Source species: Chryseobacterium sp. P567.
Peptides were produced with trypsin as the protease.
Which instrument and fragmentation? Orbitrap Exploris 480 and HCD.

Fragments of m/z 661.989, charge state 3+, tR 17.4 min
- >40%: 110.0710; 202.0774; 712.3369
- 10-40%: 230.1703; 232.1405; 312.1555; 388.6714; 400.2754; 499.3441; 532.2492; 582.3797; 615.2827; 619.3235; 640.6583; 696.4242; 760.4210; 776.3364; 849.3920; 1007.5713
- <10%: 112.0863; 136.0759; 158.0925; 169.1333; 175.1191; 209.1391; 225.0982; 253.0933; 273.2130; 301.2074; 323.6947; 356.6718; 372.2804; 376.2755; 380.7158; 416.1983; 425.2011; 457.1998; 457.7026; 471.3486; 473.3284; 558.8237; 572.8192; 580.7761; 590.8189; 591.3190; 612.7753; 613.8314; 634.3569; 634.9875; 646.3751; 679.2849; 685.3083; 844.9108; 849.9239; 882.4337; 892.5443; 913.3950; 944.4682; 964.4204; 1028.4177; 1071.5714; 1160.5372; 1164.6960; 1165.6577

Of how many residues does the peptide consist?
17 amino acid residues.

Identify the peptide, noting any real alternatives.
1) [TMT6plex]-AVVM[Oxidation]NPVDHPM[Oxidation]GGGEGR, 0.99

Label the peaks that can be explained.
175.12 y1, 232.14 y2, 532.25 y6, 679.28 y7, 776.34 y8, 388.67 y8++, 913.40 y9, 457.20 y9++, 1028.42 y10, 612.78 y12++, 301.21 b1, 400.28 b2, 499.34 b3, 646.38 b4, 760.42 b5, 1071.57 b8, 158.09 y1-NH3, 615.28 y7-CH4SO, 712.34 y8-CH4SO, 356.67 y8-CH4SO++, 849.39 y9-CH4SO, 425.20 y9-CH4SO++, 964.42 y10-CH4SO, 1160.54 y12-CH4SO, 580.78 y12-CH4SO++, 582.38 b4-CH4SO, 696.42 b5-CH4SO, 892.54 b7-CH4SO, 1007.57 b8-CH4SO, 273.21 a1, 372.28 a2, 471.35 a3, 640.66 prec-CH4SO+++, 312.16 int PVD, 110.07 imm(H), 112.09 imm(R-NH3), 230.17 tag ion, 457.70 y9++ iso1

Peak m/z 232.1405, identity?
The peak at m/z 232.1405 is assigned to y2, which represents the last 2 residues (GR), charge 1+.